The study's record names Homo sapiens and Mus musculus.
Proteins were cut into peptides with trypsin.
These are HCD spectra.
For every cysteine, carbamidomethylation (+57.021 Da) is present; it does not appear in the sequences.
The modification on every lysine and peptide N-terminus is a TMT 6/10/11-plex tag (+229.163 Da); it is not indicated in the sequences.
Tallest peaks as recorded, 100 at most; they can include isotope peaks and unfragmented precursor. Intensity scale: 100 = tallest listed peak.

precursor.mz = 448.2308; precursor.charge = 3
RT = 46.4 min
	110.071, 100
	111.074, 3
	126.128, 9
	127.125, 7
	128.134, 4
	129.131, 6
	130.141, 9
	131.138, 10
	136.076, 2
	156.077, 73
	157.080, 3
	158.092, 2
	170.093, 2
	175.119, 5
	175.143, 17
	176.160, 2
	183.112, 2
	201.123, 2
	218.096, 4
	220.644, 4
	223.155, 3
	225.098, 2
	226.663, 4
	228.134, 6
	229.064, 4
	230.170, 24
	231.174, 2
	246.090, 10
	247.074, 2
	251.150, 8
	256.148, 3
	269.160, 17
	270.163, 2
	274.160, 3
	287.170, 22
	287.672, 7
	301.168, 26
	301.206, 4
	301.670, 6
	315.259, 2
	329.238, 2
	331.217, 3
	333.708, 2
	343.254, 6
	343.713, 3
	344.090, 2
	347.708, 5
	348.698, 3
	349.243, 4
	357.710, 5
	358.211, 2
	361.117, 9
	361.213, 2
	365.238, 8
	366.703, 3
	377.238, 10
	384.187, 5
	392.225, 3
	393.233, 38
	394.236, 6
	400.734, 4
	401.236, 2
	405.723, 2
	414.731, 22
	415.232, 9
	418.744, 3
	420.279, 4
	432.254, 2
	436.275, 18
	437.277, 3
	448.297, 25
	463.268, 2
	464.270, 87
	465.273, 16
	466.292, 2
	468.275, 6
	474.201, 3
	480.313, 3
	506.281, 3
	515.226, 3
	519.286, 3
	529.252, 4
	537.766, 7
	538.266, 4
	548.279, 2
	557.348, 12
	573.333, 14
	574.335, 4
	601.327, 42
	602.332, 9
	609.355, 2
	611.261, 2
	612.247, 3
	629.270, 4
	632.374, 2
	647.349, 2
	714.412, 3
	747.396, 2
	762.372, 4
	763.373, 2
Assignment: YAHLNMDLH
Confidence: almost certain
Runners-up: none
Molecular formula: C57[13C]4H92N15[15N]O16S
Monoisotopic mass: 1341.6702 Da
Cleavages seen: 8 of 8
Neutral mass: 1341.671 Da
Specificity: one end was not made by the enzyme
Residues whose order the peaks leave open: none
Interpreted peaks: y1+ +H 156.077; y2+ +L 269.160; y3+ +D 384.187; y4+ +M 515.226; y5+ +N 629.270; b1+ +Y 393.233; b2+ +A 464.270; b3+ +H 601.327; b3++ 301.168; b4+ +L 714.412; b4++ 357.710; b5++ +N 414.731; b7++ +MD 537.766; y2-H2O+ 251.150; y5-H2O+ 611.261; y5-NH3+ 612.247; b5-H2O++ 405.723; b7-NH3++ 529.252; a1+ 365.238; a2+ 436.275; a3+ 573.333; int. NM-CO 218.096; int. LN 228.134; int. NM 246.090; int. MD 247.074; int. NMD 361.117; int. LNMD 474.201; imm(H) 110.071; imm(Y) 136.076; intact tag 230.170; tag reporter 126.128; tag reporter 127.125; tag reporter 128.134; tag reporter 129.131; tag reporter 130.141; tag reporter 131.138; imm(H) iso1 111.074; y1+ iso1 157.080; intact tag iso1 231.174; y2+ iso1 270.163; b3++ iso1 301.670; b4++ iso1 358.211; b1+ iso1 394.236; b5++ iso1 415.232; a2+ iso1 437.277; b2+ iso1 465.273; b7++ iso1 538.266; a3+ iso1 574.335; b3+ iso1 602.332